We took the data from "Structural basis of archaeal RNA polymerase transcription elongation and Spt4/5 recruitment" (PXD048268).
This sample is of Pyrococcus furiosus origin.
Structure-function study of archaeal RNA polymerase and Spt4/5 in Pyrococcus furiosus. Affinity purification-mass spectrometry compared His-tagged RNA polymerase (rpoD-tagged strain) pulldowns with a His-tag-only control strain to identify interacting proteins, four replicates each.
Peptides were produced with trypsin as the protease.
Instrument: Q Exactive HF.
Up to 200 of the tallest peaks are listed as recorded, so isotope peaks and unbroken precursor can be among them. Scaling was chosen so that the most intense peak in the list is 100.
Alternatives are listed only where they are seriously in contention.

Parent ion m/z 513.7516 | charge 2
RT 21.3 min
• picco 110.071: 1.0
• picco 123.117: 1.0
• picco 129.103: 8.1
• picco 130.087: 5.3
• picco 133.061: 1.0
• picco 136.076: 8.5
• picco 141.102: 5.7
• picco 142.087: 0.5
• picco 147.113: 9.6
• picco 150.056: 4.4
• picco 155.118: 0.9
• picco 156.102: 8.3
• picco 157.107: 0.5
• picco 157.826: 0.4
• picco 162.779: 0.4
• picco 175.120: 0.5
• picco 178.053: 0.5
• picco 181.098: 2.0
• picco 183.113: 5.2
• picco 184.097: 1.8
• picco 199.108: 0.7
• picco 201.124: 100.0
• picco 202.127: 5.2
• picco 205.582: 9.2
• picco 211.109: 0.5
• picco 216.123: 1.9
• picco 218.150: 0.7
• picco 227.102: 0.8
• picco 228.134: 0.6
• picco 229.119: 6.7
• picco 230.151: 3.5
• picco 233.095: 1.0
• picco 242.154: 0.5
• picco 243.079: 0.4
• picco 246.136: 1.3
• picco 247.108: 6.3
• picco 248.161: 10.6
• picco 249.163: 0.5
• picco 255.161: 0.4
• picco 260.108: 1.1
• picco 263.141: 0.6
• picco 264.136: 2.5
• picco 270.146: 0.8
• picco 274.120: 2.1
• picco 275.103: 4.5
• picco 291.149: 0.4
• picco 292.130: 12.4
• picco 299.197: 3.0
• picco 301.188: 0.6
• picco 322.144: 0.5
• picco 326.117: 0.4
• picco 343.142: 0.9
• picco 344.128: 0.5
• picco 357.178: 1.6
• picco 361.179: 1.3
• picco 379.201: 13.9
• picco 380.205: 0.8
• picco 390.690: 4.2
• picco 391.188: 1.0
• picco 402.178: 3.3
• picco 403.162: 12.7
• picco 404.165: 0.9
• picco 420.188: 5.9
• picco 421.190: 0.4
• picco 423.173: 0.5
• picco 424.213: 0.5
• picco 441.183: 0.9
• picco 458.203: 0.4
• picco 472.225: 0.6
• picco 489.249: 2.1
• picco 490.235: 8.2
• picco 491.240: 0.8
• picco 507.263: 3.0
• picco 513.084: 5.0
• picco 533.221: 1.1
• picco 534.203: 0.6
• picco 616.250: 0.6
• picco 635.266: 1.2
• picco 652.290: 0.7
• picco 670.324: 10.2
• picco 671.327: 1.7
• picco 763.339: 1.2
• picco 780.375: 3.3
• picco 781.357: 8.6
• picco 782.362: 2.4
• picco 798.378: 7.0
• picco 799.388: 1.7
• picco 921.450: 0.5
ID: DIQYQMTK
ID confidence: very high
Other possibilities: none in contention
Monoisotopic mass: 1025.4852 Da; Precursor mass error: +3.4 ppm; Matched intensity: 71%; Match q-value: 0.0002; Protein's organism: Pyrococcus furiosus; Residues whose order the peaks leave open: D1-I2
Annotation:
a2	201.124
y3	379.201
int. QY	292.130
y2	248.161
y5	670.324
y1	147.113
y6-NH3	781.357
immonium Y	136.076
y4-NH3	490.235
y1-H2O	129.103
y6	798.378
b2	229.119
int. QYQ	420.188
y1-NH3	130.087
a2 iso1	202.127
y6-H2O²⁺	390.690
y2-H2O	230.151
y6-H2O	780.375
y4	507.263
int. QY-CO	264.136
y6-NH3 iso1	782.362
y4-H2O	489.249
y6 iso1	799.388
y5 iso1	671.327
b3	357.178
int. QM	260.108
int. MT	233.095
y6-H2O²⁺ iso1	391.188
y4-NH3 iso1	491.240
y3 iso1	380.205
b2-H2O	211.109
y2 iso1	249.163
int. YQM	423.173
int. QYQ iso1	421.190